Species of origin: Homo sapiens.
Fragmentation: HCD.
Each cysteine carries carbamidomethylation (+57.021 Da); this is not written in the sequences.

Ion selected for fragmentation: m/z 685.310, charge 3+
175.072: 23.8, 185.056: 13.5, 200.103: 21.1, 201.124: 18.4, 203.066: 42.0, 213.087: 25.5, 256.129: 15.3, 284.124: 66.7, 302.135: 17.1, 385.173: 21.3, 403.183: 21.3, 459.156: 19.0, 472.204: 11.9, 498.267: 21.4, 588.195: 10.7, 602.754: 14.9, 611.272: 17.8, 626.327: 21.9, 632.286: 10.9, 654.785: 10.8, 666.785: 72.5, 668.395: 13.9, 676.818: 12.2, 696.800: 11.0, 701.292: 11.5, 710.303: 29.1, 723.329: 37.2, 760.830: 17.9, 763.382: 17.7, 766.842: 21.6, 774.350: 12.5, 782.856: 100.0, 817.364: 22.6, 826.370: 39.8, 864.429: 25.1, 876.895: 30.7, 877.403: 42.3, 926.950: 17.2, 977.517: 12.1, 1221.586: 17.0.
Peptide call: DSVTSPDMDEITHGAHQLT [very strong]
Monoisotopic mass: 2052.9058 Da
Matched intensity: 67%
Bond coverage: 11 of 18
Organism: Homo sapiens
Precursor neutral mass: 2052.908 Da
Peak identities: 175.072 a_2 | 185.056 b_2-H2O | 201.124 int VT | 203.066 b_2 | 213.087 int PD | 284.124 b_3-H2O | 302.135 b_3 | 385.173 b_4-H2O | 403.183 b_4 | 459.156 int PDMD | 472.204 b_5-H2O | 498.267 y_4 | 588.195 int PDMDE | 626.327 y_6 | 676.818 y_12++ | 763.382 y_7 | 774.350 y_14-NH3++ | 782.856 y_14++ | 817.364 y_15-H2O++ | 826.370 y_15++ | 864.429 y_8 | 876.895 y_16++ | 877.403 y_16++ 13C | 977.517 y_9 | 1221.586 y_11